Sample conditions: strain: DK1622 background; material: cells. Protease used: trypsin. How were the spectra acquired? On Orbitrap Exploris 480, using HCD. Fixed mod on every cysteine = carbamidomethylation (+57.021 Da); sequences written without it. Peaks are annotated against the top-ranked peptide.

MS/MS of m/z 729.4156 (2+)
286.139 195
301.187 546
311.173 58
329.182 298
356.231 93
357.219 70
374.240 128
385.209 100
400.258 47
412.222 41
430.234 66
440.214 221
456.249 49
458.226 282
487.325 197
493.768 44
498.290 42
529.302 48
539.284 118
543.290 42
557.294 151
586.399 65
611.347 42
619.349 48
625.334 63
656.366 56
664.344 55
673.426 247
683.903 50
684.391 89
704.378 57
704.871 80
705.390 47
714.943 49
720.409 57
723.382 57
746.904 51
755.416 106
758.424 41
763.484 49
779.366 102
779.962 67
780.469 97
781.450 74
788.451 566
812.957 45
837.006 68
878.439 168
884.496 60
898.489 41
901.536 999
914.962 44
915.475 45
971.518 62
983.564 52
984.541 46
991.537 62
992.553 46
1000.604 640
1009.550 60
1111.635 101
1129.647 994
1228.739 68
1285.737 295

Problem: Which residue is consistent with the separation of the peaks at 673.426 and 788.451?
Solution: Measured gap 115.025 versus residue mass 115.027: a match to aspartate (D).

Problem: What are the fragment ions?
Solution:
374.240: y3 +QVK
487.325: y4 +L
586.399: y5 +V
673.426: y6 +S
788.451: y7 +D
901.536: y8 +I
1000.604: y9 +V
1129.647: y10 +E
1285.737: y12 +GV
329.182: b4
458.226: b5 +E
557.294: b6 +V
356.231: y3-H2O
1111.635: y10-H2O
311.173: b4-H2O
440.214: b5-H2O
539.284: b6-H2O
301.187: a4
430.234: a5
529.302: a6
720.409: prec-H2O++
286.139: int GVE
385.209: int GVEV

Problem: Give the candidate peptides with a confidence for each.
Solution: TAGVEVIDSVLQVK
Estimated probability: 0.99

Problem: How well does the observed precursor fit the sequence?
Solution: Error +2.0 ppm vs. calculated m/z 729.4141.